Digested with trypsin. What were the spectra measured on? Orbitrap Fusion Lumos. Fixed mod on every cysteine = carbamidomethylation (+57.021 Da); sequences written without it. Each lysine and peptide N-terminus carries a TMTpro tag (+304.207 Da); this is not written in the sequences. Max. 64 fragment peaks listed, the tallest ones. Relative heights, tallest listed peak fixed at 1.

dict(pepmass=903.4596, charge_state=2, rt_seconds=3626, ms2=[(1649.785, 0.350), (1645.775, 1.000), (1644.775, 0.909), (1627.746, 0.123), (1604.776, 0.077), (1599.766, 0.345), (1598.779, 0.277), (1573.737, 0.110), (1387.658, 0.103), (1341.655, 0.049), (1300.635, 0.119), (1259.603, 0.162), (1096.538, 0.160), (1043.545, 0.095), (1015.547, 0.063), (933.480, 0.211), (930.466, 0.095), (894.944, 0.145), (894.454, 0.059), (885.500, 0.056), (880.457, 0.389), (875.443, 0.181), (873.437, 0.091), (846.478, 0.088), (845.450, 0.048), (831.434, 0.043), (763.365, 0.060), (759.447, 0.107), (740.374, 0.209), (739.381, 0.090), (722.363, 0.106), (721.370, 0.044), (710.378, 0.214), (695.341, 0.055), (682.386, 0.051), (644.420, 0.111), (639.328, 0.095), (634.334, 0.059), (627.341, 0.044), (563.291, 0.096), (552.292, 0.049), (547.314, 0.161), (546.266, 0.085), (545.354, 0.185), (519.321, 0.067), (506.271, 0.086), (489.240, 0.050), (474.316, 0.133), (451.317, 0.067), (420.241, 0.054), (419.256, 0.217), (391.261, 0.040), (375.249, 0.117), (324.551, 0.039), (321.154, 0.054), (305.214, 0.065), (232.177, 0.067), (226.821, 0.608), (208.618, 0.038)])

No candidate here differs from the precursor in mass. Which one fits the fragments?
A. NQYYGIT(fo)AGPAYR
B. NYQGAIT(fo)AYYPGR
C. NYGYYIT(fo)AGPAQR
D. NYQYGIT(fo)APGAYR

A; NQYYGIT(fo)AGPAYR. Matching the b and y ions to the spectrum gives 15 for A, 4 for B, 2 for C and 11 for D.

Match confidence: 90%
Assignments:
506.271	y_4
563.291	y_5
634.334	y_6
763.365	y_7
933.480	y_9
1096.538	y_10
1259.603	y_11
1387.658	y_12
419.256	b_1
547.314	b_2
710.378	b_3
873.437	b_4
930.466	b_5
1043.545	b_6
1300.635	b_9
321.154	y_2-NH3
489.240	y_4-NH3
546.266	y_5-NH3
391.261	a_1
519.321	a_2
682.386	a_3
845.450	a_4
1015.547	a_6
894.454	precursor-H2O^2
894.944	precursor-NH3^2
305.214	intact tag